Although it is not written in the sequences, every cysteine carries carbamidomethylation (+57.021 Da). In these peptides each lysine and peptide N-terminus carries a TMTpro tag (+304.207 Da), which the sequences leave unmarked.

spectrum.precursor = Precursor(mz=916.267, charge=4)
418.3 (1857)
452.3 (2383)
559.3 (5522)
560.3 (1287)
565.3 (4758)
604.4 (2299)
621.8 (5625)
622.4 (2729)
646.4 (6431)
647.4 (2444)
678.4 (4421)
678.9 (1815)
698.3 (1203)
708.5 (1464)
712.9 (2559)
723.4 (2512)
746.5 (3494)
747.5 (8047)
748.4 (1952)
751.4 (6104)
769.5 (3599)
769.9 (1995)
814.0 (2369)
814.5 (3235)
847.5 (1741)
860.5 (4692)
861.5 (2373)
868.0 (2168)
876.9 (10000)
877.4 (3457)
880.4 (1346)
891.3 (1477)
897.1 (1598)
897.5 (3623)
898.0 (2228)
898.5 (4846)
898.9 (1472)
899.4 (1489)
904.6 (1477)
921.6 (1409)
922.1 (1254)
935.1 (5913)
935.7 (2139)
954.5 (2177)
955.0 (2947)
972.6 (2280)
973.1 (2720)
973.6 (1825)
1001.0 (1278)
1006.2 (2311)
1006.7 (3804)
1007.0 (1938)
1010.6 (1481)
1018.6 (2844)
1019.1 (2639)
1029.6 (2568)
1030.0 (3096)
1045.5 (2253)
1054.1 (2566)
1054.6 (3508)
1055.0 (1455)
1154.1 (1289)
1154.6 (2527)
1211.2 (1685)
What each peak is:
559.3	y5
646.4	y6
747.5	y7
860.5	y8
955.0	y19^2
1018.6	y20^2
1054.1	y21^2
1154.1	y23^2
746.5	b5
847.5	b6
904.6	b7
560.3	y5 isotope
647.4	y6 isotope
748.4	y7 isotope
861.5	y8 isotope
Assignment: SLGALTGPQLLSLAQSPAGSHVLDAILTSPSVTR
Estimated confidence: highly likely
PTMs: only the fixed ones | Chemical formula: C155[13C]7H274N42[15N]2O51 | From protein: Nucleolar protein 9 (NOP9, Q86U38) | Position in protein: 505-538 | Taxon: Homo sapiens | Precursor neutral mass: 3661.039 Da

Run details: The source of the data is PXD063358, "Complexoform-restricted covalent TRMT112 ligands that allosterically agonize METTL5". The sample was obtained from Homo sapiens. Recorded for this sample: strain: Ramos; material: cells; extract: streptavidin enrichment of probe-labelled proteins (protein-directed ABPP); method: TMT multiplex, MS3, Orbitrap; multiplexed conditions: DMSO or competitors FWG-1A, FWG-1B, FWG-2A, FWG-2B (50 µM, 3 h) followed by alkyne probes FWG-3A, FWG-3B, FWG-4A, FWG-4B (10 µM, 1 h); fraction: 01. Proteolysis: trypsin. Fragmented using CID. Fragments were measured at unit resolution, so match them within 0.5 m/z.